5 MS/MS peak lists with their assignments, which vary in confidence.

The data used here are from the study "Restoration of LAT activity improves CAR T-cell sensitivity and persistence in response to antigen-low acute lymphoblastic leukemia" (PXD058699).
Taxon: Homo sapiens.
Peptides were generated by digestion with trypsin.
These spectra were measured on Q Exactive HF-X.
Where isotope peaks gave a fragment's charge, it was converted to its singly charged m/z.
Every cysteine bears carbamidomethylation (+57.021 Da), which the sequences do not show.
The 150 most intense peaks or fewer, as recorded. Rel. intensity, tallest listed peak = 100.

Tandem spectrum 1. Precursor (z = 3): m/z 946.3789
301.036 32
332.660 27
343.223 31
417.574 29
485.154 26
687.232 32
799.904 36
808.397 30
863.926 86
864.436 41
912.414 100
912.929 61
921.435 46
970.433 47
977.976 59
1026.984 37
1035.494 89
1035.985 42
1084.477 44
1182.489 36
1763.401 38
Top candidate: DSGS[Phospho]DQDLDGAGVR[Label:13C(6)]AS[Phospho]DLEDEESAAR[Label:13C(6)]
Probability correct: 0.30
Also possible: DS[Phospho]GSDQDLDGAGVR[Label:13C(6)]AS[Phospho]DLEDEESAAR[Label:13C(6)] 0.30; anything else 0.40
The site of the modification is ambiguous.
Fragment annotation under the best match:
b7-H3PO4	687.232
y15-H3PO4++	799.904
y17-H3PO4++	863.926
y8	912.414
y17++	912.929
y18-H3PO4++	921.435
y18++	970.433
y19-H3PO4++	977.976
y19++	1026.984
y20-H3PO4++	1035.494
y20++	1084.477

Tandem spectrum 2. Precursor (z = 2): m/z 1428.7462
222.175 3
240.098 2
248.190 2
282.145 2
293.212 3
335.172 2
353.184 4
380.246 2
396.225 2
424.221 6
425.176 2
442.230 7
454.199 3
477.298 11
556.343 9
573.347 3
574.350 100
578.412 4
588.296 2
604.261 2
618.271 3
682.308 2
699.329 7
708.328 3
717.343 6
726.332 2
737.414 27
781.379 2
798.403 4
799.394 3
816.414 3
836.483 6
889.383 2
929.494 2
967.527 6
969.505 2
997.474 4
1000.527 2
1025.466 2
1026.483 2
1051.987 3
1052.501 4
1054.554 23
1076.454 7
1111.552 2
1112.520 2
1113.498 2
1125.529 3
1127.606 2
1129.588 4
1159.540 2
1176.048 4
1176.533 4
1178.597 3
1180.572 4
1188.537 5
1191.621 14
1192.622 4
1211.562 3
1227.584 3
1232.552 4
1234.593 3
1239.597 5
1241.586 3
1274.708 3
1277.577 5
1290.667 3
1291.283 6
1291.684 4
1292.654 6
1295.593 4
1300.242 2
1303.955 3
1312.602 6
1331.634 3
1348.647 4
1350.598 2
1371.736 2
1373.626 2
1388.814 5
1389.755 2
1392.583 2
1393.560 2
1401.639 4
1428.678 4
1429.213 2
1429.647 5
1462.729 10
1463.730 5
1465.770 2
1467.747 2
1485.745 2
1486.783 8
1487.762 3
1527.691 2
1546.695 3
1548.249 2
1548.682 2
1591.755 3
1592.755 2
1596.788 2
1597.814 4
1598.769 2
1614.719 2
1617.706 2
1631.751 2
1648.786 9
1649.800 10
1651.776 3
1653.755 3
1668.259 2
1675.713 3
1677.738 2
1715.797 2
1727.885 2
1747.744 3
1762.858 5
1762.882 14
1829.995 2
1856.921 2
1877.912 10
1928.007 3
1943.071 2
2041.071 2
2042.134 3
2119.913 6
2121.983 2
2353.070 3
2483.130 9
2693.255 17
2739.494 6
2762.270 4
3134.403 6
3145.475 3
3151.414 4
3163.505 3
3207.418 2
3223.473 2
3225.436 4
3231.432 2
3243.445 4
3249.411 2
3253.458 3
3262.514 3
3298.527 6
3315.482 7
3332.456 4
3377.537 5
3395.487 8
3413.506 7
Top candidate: ESTTANIVLAEIQPDFGPLTT[Phospho]PTK[Label:2H(4)]PK[Label:2H(4)]
Probability correct: 0.60
Also possible: ESTTANIVLAEIQPDFGPLT[Phospho]TPTK[Label:2H(4)]PK[Label:2H(4)] 0.25
The site of the modification is ambiguous.
Fragment annotation under the best match:
y2	248.190
y5	578.412
b6	604.261
b7-H2O	699.329
b7	717.343
b8-H2O	798.403
b8-NH3	799.394
b8	816.414
b9	929.494
b10	1000.527
b11	1129.588
y11	1274.708
y13-H3PO4	1388.814
y13	1486.783
y14-NH3	1597.814
y17	1928.007
y18	2041.071

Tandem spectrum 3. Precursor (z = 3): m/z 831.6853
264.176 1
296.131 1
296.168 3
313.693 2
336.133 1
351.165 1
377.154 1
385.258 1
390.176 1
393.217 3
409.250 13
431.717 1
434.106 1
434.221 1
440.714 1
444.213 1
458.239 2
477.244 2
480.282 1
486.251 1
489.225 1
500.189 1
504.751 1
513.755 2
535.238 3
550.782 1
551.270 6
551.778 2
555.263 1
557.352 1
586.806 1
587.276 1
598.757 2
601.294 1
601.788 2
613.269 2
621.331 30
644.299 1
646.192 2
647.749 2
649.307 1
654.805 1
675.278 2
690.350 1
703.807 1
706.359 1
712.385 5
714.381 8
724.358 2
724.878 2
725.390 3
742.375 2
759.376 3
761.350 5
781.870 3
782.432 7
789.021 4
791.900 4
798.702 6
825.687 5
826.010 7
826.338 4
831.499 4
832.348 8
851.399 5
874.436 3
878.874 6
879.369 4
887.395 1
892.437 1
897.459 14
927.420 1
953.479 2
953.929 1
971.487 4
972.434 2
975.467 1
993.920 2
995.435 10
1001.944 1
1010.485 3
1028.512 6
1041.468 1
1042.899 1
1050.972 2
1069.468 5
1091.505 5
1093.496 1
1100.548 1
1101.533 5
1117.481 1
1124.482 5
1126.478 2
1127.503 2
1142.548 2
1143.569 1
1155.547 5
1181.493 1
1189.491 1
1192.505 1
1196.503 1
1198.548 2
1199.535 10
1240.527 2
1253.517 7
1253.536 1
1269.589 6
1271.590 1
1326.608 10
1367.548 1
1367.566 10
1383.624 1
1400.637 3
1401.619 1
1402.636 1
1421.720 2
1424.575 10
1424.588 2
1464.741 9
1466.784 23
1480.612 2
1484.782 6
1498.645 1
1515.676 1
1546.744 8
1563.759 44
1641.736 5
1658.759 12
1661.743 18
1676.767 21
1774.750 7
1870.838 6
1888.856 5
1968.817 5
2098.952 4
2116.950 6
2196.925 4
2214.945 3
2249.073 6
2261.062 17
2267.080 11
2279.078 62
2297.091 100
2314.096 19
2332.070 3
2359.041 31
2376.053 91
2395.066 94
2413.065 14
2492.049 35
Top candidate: R[Label:13C(6)]TEAR[Label:13C(6)]SS[Phospho]DEENGPPSS[Phospho]PDLDR[Label:13C(6)]
Probability correct: 0.50
Also possible: R[Label:13C(6)]TEAR[Label:13C(6)]S[Phospho]SDEENGPPSS[Phospho]PDLDR[Label:13C(6)] 0.35; R[Label:13C(6)]TEAR[Label:13C(6)]SS[Phospho]DEENGPPS[Phospho]SPDLDR[Label:13C(6)] 0.05; R[Label:13C(6)]TEAR[Label:13C(6)]S[Phospho]SDEENGPPS[Phospho]SPDLDR[Label:13C(6)] 0.05
The site of the modification is ambiguous.
Fragment annotation under the best match:
b2	264.176
y2	296.168
b5++	313.693
b3	393.217
y3	409.250
b7++	440.714
y9-H3PO4++	486.251
b8-H2O++	489.225
b9-H3PO4++	513.755
y9++	535.238
y5	621.331
b11-H2O++	675.278
y6-H3PO4	690.350
b7-H3PO4	782.432
precursor-H2O+++	825.687
precursor-NH3+++	826.010
precursor-NH3+++ isotope	826.338
y8-H3PO4	874.436
b8-H3PO4	897.459
y9-H3PO4	971.487
b18-H3PO4++	993.920
b8	995.435
y18-H3PO4++	1001.944
y10-H3PO4	1028.512
b18++	1042.899
y9	1069.468
b9	1124.482
y10	1126.478
y11-H3PO4	1142.548
b10-H3PO4	1155.547
y11	1240.527
b10	1253.517
b11-H3PO4	1269.589
y12-H3PO4	1271.590
b12-H3PO4	1326.608
b11	1367.566
y13-H3PO4	1400.637
b12	1424.588
y13-H2O	1480.612
y14-H3PO4	1515.676
b16-H3PO4	1774.750
b20-H3PO4	2214.945

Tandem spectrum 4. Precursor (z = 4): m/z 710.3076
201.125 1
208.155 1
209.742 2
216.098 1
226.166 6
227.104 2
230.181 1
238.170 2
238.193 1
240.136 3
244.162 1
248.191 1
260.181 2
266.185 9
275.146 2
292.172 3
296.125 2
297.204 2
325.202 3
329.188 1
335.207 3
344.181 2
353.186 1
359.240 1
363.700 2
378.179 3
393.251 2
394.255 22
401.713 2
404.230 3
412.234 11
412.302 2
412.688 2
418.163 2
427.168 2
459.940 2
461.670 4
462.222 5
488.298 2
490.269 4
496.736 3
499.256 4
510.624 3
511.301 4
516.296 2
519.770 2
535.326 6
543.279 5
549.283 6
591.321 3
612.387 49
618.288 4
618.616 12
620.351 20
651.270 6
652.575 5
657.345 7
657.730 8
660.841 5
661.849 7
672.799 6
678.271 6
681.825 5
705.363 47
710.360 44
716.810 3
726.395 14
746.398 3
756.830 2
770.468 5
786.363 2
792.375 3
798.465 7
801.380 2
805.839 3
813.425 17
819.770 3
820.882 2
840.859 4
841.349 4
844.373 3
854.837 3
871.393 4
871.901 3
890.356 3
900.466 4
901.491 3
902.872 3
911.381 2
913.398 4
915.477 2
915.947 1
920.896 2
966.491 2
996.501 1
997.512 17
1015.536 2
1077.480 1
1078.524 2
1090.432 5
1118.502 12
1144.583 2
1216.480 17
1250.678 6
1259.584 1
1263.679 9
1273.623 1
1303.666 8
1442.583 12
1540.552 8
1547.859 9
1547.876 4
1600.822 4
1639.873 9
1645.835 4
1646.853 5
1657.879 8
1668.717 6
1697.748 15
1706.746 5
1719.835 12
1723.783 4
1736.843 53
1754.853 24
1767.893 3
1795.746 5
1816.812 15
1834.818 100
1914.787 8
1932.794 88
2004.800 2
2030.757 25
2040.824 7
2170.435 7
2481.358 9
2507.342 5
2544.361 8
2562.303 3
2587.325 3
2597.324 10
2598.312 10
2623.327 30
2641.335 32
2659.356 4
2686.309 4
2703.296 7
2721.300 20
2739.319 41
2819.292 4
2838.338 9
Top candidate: no confident match

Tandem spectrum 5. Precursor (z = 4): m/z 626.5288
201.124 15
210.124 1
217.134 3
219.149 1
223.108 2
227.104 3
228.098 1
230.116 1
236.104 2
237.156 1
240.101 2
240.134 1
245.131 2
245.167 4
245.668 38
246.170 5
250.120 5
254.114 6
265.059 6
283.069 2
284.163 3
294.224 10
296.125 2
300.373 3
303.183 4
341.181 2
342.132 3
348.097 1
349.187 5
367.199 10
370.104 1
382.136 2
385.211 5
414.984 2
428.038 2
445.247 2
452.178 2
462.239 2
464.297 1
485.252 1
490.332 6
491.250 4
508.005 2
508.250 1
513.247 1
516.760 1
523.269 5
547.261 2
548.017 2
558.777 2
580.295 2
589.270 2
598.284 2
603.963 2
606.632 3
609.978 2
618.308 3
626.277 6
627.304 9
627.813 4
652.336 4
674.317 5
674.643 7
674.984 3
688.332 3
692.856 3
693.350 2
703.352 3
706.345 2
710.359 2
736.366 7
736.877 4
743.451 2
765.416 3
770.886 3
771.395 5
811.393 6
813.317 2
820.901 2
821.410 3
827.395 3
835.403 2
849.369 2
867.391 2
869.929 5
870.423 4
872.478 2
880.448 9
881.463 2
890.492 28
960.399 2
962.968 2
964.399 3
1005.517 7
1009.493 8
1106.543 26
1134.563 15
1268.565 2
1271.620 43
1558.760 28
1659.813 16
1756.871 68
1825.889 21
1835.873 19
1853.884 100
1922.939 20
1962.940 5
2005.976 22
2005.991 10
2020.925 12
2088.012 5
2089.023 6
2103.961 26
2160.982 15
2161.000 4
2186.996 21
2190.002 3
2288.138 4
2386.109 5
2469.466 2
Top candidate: LSTT[Phospho]PS[Phospho]PTSSLHEDGVEDFR[Label:13C(6)]R[Label:13C(6)]
Probability correct: 0.45
Also possible: LST[Phospho]TPS[Phospho]PTSSLHEDGVEDFR[Label:13C(6)]R[Label:13C(6)] 0.25; LSTT[Phospho]PSPTS[Phospho]SLHEDGVEDFR[Label:13C(6)]R[Label:13C(6)] 0.10; LS[Phospho]TTPS[Phospho]PTSSLHEDGVEDFR[Label:13C(6)]R[Label:13C(6)] 0.05; anything else 0.15
The site of the modification is ambiguous.
Fragment annotation under the best match:
b2	201.124
y3-NH3++	237.156
y3++	245.668
y3++ isotope	246.170
PS[Phospho] internal	265.059
TT[Phospho] internal	283.069
b3-H2O	284.163
y4++	303.183
STT[Phospho] internal	370.104
HED internal	382.136
b4-H3PO4	385.211
y11+++	462.239
y3	490.332
y12+++	491.250
y9-H2O++	558.777
y17+++	674.317
y11++	692.856
y12++	736.366
y13-H2O++	770.886
y14-H2O++	821.410
y15-H2O++	869.929
y15-H2O++ isotope	870.423
y7-H2O	872.478
y7	890.492
y8	1005.517
y9	1134.563
y10	1271.620
y13	1558.760
y14	1659.813
y15	1756.871
y16-H3PO4	1825.889
y17-H3PO4	1922.939
y17	2020.925
y18-H3PO4	2103.961